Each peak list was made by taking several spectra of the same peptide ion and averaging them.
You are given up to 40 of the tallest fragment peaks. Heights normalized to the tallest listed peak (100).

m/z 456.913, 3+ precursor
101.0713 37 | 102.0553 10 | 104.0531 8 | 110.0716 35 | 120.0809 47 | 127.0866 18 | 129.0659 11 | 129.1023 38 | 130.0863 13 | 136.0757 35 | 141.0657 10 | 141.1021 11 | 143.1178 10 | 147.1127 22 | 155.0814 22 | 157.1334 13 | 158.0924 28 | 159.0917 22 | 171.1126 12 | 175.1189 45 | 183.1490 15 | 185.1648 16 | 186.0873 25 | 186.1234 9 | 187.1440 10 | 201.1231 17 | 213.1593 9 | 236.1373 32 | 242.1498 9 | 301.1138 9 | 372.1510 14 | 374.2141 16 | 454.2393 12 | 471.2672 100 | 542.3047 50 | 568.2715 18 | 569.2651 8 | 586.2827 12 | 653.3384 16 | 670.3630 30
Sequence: NADALTLQAPAQR, probability 99%
Modifications: none; Bonds covered: 9 of 12; Source protein: Glucose-1-phosphatase (agp, P19926); Location: 371-383; Protein's organism: Escherichia coli; Order taken from the database: N1-A2, L5-T6, A11-Q12
Assignments: 101.0713 imm Q, 158.0924 a2, 175.1189 y1, 186.0873 b2, 236.1373 y4++, 242.1498 internal LQ, 301.1138 b3, 372.1510 b4, 374.2141 y3, 454.2393 y4-NH3, 471.2672 y4, 542.3047 y5, 568.2715 b6-H2O, 569.2651 b6-H2O iso1, 586.2827 b6, 653.3384 y6-NH3, 670.3630 y6

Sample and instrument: Biological source: Escherichia coli. Precursors were fragmented using HCD.